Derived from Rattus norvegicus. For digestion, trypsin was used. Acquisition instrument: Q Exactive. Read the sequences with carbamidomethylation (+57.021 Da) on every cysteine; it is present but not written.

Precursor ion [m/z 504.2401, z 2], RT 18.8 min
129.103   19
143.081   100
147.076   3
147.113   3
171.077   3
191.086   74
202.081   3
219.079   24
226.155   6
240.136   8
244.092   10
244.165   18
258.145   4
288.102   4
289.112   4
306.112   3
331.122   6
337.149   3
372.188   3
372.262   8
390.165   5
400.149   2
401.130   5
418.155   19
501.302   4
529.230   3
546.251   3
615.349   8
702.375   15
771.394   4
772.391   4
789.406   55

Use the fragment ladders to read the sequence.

The neutral mass calculated from the precursor m/z 504.2401 and charge 2+ is 1006.466 Da.

y ladder as read from the C-terminus, with water plus a proton (19.018) as the base:
y1 147.113: +128.095 = K
y2 244.165: +97.052 = P
y3 372.262: +128.097 = K
y4 501.302: +129.040 = E
y5 615.349: +114.047 = N
y6 702.375: +87.026 = S
y7 789.406: +87.031 = S
Remainder from the last y ion to MH+: 218.07 = a gap that fits A + M(+15.99), or M + S (order open)

For the b series, read from the N-terminus and start from a proton (1.007):
b2 219.079: +218.072 = a gap that fits A + M(+15.99), or M + S (order open)
b3 306.112: +87.033 = S

Combined: <gap 218.072>SSNEKPK. These steps give only the mass of each gap.

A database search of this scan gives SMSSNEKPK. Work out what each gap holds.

The gap of 218.072 is SM, calculated 218.073.
Calculated mass 1006.475 Da; observed 1006.466 Da.

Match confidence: 0.90
Explained peaks: y1-H2O (129.103), y1 (147.113), a2 (191.086), int SN (202.081), b2 (219.079), y2-H2O (226.155), int EK-H2O (240.136), int NE (244.092), y2 (244.165), int EK (258.145), b3-H2O (288.102), int SSN (289.112), b3 (306.112), int SNE (331.122), int NEK (372.188), y3 (372.262), int SSNE (418.155), y4 (501.302), y5 (615.349), y6 (702.375), y7-H2O (771.394), y7-NH3 (772.391), y7 (789.406)